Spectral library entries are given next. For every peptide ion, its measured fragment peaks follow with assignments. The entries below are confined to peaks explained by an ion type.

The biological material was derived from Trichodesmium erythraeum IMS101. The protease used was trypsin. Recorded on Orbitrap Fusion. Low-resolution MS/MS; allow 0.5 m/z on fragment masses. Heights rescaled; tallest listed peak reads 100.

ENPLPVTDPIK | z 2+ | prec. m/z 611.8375
129.09 15 y1-H2O
147.07 16 y1
227.01 9 b2-NH3
244.13 28 b2
323.09 19 b3-H2O
357.24 61 y3
436.19 9 b4-H2O
573.28 9 y5
751.31 13 b7
769.36 100 y7
770.37 35 y7 iso1
865.46 9 y8-NH3
882.44 9 y8
Conf.: 99%